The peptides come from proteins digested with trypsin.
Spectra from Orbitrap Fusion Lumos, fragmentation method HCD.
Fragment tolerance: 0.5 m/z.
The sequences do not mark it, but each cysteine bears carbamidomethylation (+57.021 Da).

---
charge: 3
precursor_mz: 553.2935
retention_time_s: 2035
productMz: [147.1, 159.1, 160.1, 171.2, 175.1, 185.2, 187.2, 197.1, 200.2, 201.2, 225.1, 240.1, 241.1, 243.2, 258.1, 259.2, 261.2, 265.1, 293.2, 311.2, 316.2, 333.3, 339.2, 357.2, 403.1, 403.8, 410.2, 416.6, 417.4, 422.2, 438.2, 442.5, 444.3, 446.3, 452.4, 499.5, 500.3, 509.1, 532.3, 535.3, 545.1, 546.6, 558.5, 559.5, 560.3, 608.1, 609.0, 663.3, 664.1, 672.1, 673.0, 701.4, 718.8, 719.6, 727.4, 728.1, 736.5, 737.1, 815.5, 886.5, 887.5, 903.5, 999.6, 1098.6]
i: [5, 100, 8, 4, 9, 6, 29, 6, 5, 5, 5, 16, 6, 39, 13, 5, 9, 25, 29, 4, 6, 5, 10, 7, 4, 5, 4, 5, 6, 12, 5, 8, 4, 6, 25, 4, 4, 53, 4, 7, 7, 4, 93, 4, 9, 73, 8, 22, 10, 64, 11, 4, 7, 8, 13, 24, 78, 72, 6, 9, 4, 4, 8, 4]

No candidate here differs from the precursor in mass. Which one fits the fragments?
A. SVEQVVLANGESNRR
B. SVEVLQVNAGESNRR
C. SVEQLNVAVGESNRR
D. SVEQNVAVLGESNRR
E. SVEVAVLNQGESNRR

A - SVEQVVLANGESNRR.

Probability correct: 99%
Assignments:
159.1: a2
175.1: y1
187.2: b2
316.2: b3
416.6: y7²⁺
444.3: b4
452.4: y8²⁺
499.5: b10²⁺
509.1: y9²⁺
532.3: y4
558.5: y10²⁺
608.1: y11²⁺
663.3: y12-NH3²⁺ or y12-H2O²⁺
672.1: y12²⁺
701.4: y6-NH3
727.4: y13-H2O²⁺ or a7
736.5: y13²⁺
886.5: y8-NH3
887.5: y8-NH3+i
903.5: y8